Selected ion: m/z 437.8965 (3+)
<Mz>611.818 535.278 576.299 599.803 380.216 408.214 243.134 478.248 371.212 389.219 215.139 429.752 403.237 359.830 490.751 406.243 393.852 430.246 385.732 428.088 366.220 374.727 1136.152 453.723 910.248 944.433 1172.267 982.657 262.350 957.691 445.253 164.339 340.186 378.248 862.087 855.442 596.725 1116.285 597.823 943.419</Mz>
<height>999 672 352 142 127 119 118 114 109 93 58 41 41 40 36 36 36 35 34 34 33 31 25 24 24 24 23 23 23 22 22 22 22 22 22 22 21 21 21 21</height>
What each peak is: y_12²⁺ 535.278, y_13²⁺ +E 599.803, b_2 +LE 243.134, b_8 855.442, b_12²⁺ 576.299, b_13²⁺ +A 611.818, a_2 215.139
Proposed peptide: LEGGGERRGAPAAA
Certainty: 90%
Mods: none
Monoisotopic mass: 1310.6691 Da
Precursor mass error: -1.1 ppm
Protein: Histone H1.10 (H1-10, Q92522)
Location: 121-134
Protein's organism: Homo sapiens
Measured neutral mass: 1310.668 Da
Order taken from the database: G3-R8, G9-A12

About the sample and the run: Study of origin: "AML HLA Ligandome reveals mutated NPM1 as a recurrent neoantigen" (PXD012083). The specimen is from Homo sapiens. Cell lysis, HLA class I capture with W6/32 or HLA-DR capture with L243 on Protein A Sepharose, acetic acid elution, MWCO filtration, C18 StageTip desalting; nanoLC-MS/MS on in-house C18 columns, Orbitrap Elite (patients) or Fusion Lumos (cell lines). Data were acquired on peptides that had not been treated with a protease. Precursors were fragmented using CID.